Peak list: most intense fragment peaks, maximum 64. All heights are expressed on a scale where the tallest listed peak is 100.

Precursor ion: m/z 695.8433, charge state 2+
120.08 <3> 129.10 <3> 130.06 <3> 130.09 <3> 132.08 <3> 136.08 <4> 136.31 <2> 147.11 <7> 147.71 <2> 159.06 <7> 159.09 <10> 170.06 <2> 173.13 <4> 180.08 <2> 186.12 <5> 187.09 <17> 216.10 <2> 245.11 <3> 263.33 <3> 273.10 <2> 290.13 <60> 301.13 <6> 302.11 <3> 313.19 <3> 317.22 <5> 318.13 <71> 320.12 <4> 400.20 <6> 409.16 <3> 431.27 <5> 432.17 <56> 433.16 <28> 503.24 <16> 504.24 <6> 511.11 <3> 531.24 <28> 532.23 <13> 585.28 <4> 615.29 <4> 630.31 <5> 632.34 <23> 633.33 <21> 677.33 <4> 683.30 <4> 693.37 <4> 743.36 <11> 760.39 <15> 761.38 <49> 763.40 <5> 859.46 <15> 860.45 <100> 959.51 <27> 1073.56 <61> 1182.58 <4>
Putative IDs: {"MWNVVQ[Deamidated]SNNGIK": "80%", "MWNVVQSN[Deamidated]NGIK": "15%", "MWNVVQSNN[Deamidated]GIK": "5%"}
These differ only in where the modification sits.
Neutral mass: 1389.672 Da
Peaks accounted for under the best match: 129.10 (y1-H2O), 130.09 (y1-NH3), 147.11 (y1), 159.09 (imm. W), 290.13 (a2), 301.13 (int. WN), 313.19 (int. NVV), 317.22 (y3), 318.13 (b2), 400.20 (int. WNV), 431.27 (y4), 432.17 (b3), 503.24 (a4), 531.24 (b4), 630.31 (b5), 632.34 (y6), 743.36 (y7-H2O), 761.38 (y7), 860.45 (y8), 959.51 (y9), 1073.56 (y10)

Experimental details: organism=Homo sapiens. Peptides were produced with trypsin as the protease. Ions fragmented via HCD.